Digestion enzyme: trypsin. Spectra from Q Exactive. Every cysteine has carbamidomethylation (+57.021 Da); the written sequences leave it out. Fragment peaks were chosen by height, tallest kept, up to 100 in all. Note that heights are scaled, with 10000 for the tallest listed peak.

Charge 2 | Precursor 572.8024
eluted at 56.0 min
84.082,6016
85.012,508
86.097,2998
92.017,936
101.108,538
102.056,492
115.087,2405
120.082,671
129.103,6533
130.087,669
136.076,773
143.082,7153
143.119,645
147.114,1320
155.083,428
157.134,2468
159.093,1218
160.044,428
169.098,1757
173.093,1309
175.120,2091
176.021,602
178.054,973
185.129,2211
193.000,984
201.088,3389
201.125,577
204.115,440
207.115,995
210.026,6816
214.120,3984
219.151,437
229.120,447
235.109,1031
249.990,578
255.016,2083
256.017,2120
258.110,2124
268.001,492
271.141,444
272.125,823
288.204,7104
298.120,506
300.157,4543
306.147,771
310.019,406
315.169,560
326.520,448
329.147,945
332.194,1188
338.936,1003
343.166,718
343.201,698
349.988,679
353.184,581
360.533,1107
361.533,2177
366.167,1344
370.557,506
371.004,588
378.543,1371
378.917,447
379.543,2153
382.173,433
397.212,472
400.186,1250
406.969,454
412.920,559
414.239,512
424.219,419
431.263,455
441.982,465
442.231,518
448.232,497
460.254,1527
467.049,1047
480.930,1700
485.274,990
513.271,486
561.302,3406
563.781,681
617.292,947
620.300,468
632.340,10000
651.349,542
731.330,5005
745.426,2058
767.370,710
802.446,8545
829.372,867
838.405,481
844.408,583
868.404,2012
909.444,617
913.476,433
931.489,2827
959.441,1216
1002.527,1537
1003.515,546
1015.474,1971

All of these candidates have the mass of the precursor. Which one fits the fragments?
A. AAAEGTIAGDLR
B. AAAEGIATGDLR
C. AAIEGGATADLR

B, i.e. AAAEGIATGDLR. Matched b and y ions stand at 11 for A, 14 for B and 5 for C.

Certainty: 99%
Identified fragments:
- imm(L/I), 86.097
- imm(E), 102.056
- a2, 115.087
- b2, 143.082
- y1, 175.120
- b3, 214.120
- internal AEG, 258.110
- internal AAE, 272.125
- y2, 288.204
- internal EGI, 300.157
- a4, 315.169
- internal AAEG, 329.147
- b4, 343.166
- internal GIAT, 343.201
- b5-H2O, 382.173
- b5, 400.186
- y4, 460.254
- a6, 485.274
- b6, 513.271
- y5, 561.302
- y6, 632.340
- y7, 745.426
- y8, 802.446
- y9-H2O, 913.476
- y9, 931.489
- y10, 1002.527
Another precursor seems to contribute: AYAAFATSADR, charge 2, m/z 572.28; its peaks: b2 235.109, b3 306.147, y6 620.300, y7 767.370, y8 838.405, y9 909.444